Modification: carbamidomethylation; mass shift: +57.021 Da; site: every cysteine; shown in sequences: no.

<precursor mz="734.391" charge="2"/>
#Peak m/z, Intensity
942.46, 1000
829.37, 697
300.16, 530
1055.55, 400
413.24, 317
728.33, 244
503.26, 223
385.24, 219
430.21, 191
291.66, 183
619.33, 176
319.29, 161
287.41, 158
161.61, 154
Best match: LGELILTSESSRY
Assignment confidence: fairly confident, 90%
Lower-ranked matches: none
Modified residues: none | Chemical formula: C64H106N16O23 | Explained intensity: 73% | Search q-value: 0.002 | Neutral mass: 1466.767 Da | Order taken from the database: L1-E3, S8-Y13
Labelled peaks:
b3: 300.16
a4: 385.24
b4: 413.24
y6: 728.33
y7: 829.37
y8: 942.46
y9: 1055.55

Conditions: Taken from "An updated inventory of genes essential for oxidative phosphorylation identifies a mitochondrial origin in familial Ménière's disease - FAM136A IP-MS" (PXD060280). The origin of the sample is Homo sapiens. The peptides come from proteins digested with trypsin. Acquired on Orbitrap Exploris 480 with HCD.